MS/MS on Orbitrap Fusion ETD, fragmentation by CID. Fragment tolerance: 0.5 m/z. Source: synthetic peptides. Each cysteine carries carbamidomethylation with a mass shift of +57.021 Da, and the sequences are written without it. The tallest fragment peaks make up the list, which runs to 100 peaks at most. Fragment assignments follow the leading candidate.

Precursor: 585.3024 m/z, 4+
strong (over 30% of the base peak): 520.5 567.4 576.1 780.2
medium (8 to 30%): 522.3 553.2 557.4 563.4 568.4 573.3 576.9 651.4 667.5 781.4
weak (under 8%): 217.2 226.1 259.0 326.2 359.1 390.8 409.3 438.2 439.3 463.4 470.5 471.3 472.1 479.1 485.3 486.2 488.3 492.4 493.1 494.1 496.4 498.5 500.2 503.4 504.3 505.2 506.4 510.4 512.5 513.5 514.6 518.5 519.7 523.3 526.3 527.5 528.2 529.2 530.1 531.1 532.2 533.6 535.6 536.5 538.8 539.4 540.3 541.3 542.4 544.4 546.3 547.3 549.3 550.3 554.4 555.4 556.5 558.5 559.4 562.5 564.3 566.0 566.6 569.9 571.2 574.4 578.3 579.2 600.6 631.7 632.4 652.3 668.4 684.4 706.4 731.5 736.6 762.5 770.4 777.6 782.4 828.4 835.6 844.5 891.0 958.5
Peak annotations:
y11^2	667.5
y13^3	520.5
y14^3	563.4
b4	409.3
b5	522.3
y14-18^3	557.4
b6 or b12^2	651.4
y13^2 or b7	780.2
b5 iso1	523.3
Best hit: HAVTIEEPQAQPQVSQTRYR (very high, 99%)
Modified residues: none
Calculated monoisotopic mass: 2337.1826 Da
Error: -0.9 ppm
Share of listed intensity explained: 37%
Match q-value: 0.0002
Neutral mass: 2337.180 Da
Peptide ends: one end was not made by the enzyme
Residues whose order the peaks leave open: H1-T4, P8-Q9, A10-R20